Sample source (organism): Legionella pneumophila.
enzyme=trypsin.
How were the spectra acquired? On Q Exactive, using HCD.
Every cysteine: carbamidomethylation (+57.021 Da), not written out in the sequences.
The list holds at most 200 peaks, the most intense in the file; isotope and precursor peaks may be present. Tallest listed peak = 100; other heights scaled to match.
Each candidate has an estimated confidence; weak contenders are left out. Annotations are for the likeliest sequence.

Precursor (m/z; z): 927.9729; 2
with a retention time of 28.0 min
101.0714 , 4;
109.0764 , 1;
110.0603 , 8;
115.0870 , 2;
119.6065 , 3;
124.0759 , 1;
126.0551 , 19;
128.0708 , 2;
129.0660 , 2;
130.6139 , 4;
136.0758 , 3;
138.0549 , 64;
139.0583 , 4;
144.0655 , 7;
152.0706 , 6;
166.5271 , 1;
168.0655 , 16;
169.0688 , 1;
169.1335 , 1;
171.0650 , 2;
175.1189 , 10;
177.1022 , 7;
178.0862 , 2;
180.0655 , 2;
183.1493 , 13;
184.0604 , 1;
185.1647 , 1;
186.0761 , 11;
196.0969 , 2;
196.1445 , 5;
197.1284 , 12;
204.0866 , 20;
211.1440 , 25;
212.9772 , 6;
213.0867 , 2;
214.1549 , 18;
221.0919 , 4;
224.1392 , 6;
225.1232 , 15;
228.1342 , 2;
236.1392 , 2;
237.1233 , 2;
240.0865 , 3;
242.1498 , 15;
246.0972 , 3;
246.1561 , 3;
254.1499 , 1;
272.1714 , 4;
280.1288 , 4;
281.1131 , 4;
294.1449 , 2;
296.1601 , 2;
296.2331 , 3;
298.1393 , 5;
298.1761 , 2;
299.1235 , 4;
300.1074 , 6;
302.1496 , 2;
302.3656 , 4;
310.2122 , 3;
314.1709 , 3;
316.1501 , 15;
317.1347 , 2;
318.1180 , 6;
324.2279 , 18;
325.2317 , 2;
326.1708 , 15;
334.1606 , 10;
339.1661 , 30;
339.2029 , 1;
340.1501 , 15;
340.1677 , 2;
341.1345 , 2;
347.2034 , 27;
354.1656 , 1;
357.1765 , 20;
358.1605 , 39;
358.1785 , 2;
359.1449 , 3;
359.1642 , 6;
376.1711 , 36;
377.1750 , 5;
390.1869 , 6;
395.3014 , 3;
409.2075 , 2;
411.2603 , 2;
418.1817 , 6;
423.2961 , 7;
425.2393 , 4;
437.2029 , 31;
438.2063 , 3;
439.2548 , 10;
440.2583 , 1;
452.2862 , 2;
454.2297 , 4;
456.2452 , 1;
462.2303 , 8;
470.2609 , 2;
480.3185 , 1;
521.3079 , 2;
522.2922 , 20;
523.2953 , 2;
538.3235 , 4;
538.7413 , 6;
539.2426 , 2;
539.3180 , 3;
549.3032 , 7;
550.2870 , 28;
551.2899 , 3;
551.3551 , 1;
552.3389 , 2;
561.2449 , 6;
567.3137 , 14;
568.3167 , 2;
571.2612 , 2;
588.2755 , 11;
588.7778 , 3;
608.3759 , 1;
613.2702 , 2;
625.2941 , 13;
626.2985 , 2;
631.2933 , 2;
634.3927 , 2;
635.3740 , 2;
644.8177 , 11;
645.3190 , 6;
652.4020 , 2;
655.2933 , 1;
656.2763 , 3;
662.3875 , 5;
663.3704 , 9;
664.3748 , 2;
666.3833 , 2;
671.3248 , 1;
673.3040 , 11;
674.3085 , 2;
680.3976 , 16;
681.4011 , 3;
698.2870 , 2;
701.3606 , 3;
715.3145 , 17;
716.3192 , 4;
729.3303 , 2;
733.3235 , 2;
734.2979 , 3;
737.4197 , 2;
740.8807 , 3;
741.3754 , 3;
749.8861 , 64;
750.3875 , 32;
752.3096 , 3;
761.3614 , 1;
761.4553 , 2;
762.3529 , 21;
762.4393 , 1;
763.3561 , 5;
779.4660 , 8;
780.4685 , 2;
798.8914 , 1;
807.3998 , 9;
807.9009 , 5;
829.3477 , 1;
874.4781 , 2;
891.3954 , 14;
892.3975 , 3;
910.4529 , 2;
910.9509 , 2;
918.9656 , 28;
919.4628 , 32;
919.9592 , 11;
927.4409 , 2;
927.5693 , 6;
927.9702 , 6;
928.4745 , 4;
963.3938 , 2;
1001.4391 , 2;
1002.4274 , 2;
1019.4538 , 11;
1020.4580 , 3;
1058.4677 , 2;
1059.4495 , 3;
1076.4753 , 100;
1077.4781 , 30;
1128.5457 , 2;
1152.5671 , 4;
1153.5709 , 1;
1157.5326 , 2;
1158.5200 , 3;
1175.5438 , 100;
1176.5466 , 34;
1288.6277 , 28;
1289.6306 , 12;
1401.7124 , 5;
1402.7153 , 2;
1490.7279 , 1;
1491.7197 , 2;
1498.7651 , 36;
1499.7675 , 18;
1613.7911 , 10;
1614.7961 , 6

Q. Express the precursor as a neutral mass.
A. First m/z − 1.00728, then × 2: 1853.931 Da.

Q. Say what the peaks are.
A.
m/z 1175.54: y10
m/z 1076.48: y9
m/z 749.89: y13 2+
m/z 1498.77: y13
m/z 1176.55: y10 iso1
m/z 919.46: prec-H2O 2+ iso1
m/z 750.39: y13 2+ iso1
m/z 437.20: b4-NH3
m/z 1077.48: y9 iso1
m/z 339.17: b3-H2O
m/z 1288.63: y11
m/z 918.97: prec-H2O 2+
m/z 550.29: b5-NH3
m/z 347.20: y3
m/z 211.14: int. PL
m/z 762.35: y6
m/z 357.18: b3
m/z 324.23: int. PLI
m/z 214.15: a2
m/z 1499.77: y13 iso1
m/z 680.40: b6
m/z 340.15: b3-NH3
m/z 326.17: int. LDP
m/z 242.15: b2
m/z 225.12: b2-NH3
m/z 567.31: b5
m/z 891.40: y7
m/z 625.29: y5
m/z 183.15: int. PL-CO
m/z 1289.63: y11 iso1
m/z 919.96: prec-H2O 2+ iso2
m/z 588.28: y10 2+
m/z 644.82: y11 2+
m/z 1019.45: y8
m/z 1613.79: y14
m/z 439.25: int. LDPL
m/z 175.12: y1
m/z 663.37: b6-NH3
m/z 807.40: y14 2+
m/z 779.47: b7
m/z 462.23: y4
m/z 423.30: int. PLIV
m/z 549.30: b5-H2O
m/z 927.97: prec 2+
m/z 1614.80: y14 iso1
m/z 224.14: b2-H2O
m/z 538.74: y9 2+
m/z 645.32: y11 2+ iso1
m/z 1401.71: y12
m/z 807.90: y14 2+ iso1
m/z 763.36: y6 iso1
m/z 662.39: b6-H2O
m/z 928.47: prec 2+ iso1
m/z 454.23: b4
m/z 101.07: a1
m/z 1158.52: y10-NH3
m/z 741.38: y13-NH3 2+
m/z 588.78: y10 2+ iso1
m/z 1020.46: y8 iso1
m/z 1059.45: y9-NH3
m/z 539.32: a5
m/z 701.36: y12 2+
m/z 892.40: y7 iso1
m/z 551.29: b5-NH3 iso1
m/z 681.40: b6 iso1
m/z 438.21: b4-NH3 iso1
m/z 136.08: immonium Y
m/z 246.16: y2
m/z 740.88: y13-H2O 2+
m/z 1491.72: b13-NH3
m/z 1002.43: y8-NH3
m/z 626.30: y5 iso1
m/z 761.46: b7-H2O
m/z 1001.44: y8-H2O
m/z 1402.72: y12 iso1
m/z 780.47: b7 iso1
m/z 539.24: y9 2+ iso1
m/z 340.17: b3-H2O iso1
m/z 358.18: b3 iso1
m/z 568.32: b5 iso1
m/z 652.40: a6
m/z 1157.53: y10-H2O
m/z 664.37: b6-NH3 iso1
m/z 325.23: int. PLI iso1
m/z 1058.47: y9-H2O
m/z 213.09: int. DP
m/z 762.44: b7-NH3
m/z 608.38: int. PLIVGQ
m/z 798.89: y14-NH3 2+
m/z 1490.73: b13-H2O
m/z 440.26: int. LDPL iso1
m/z 480.32: int. PLIVG

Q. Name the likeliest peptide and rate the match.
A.
* QLDPLIVGQEHYDTAR (99%)

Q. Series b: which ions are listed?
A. b2, b3, b4, b5, b6 and b7.

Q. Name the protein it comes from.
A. ATP synthase subunit beta (atpD, Q5ZRA1), residues 342 to 357.

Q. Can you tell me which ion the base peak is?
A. m/z 1175.5438, ion y10, the last 10 residues (VGQEHYDTAR), charge 1+.